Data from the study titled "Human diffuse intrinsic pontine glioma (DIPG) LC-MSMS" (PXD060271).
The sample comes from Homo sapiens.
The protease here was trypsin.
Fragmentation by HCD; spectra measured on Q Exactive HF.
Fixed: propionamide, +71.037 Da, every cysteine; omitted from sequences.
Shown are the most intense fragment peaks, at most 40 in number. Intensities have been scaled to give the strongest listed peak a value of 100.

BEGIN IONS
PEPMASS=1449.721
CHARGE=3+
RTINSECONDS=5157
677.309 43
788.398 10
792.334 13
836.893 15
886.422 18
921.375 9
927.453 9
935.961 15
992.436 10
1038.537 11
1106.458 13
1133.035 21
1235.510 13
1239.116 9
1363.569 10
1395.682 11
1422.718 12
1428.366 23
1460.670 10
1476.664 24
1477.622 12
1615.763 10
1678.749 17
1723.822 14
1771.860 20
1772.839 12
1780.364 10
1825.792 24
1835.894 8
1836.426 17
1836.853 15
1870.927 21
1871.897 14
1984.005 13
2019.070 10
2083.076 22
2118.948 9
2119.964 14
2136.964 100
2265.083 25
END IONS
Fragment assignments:
- y6, 677.309
- b7, 788.398
- y7, 792.334
- b15²⁺, 836.893
- b16²⁺, 886.422
- y8, 921.375
- b17-NH3²⁺, 927.453
- b17²⁺, 935.961
- y9, 992.436
- b9, 1038.537
- y10, 1106.458
- y20²⁺, 1133.035
- y11, 1235.510
- y22²⁺, 1239.116
- y12, 1363.569
- b12, 1395.682
- y13, 1476.664
- b14, 1615.763
- y31²⁺, 1723.822
- b16, 1771.860
- y32²⁺, 1780.364
- y16, 1825.792
- b33²⁺, 1835.894
- b17, 1870.927
- b18, 1984.005
- b19-CH4SO, 2019.070
- b19, 2083.076
- y19-H2O, 2118.948
- y19-NH3, 2119.964
- y19, 2136.964
- y20, 2265.083
Match: ISM[+15.9949]VNNIIHNNEGYGVVLVKPTIFSDLQENAEDGTEENK, 99%
Mods: oxidation on M3; Chemical formula: C187H296N50O67S; Theoretical neutral mass: 4346.1013 Da; Cleavages seen: 20 of 38; Observed mass: 4346.141 Da; Stretches of unproven order: I1-I7, N10-E12, G13-Y14, P21-I23, F24-D26, G34-K39